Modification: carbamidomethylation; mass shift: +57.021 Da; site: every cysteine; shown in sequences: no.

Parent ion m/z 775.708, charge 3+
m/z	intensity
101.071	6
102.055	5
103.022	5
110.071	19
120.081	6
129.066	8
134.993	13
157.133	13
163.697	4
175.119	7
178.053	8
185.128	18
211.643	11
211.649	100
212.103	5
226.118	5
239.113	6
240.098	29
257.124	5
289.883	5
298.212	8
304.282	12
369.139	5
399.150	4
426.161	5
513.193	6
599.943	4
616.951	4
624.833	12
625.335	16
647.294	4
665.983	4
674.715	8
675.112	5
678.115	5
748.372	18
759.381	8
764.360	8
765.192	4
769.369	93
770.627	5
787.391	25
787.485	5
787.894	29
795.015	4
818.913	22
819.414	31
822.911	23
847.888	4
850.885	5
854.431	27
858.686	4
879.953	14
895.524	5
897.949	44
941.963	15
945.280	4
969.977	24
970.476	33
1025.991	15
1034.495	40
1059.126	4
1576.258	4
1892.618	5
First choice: QQEGSSASSVDLGQMFINNRR selected as M+1 - probable
Modifications: none
Elemental formula: C94H154N32O35S
Intensity explained: 48%
Protein's organism: Homo sapiens
Observed mass: 2324.102 Da (M+1 peak)
Residues whose order the peaks leave open: G4-S5, S8-D11, L12-R20
Peaks accounted for:
- 769.369: parent-H2O^3
- 897.949: y16^2
- 1034.495: y19^2
- 970.476: y18^2 13C
- 819.414: y14^2 13C
- 240.098: b2-NH3
- 854.431: y15^2
- 969.977: y18^2
- 818.913: y14^2
- 625.335: y10^2 13C
- 1025.991: y19-NH3^2
- 624.833: y10^2
- 175.119: y1
- 120.081: Imm-F
- 101.071: a1
- 513.193: b5-NH3
- 239.113: b2-H2O
- 426.161: b4-NH3
- 102.055: Imm-E
- 369.139: b3-NH3
- 257.124: b2

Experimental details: Sample source (organism): Homo sapiens. Recorded for this sample: strain: U2OS; material: cells; extract: SUMO-modified peptides enriched; method: Q Exactive HF, unfractionated; fraction: unfractionated. The proteins underwent trypsin digestion. Note that fragmentation was by HCD.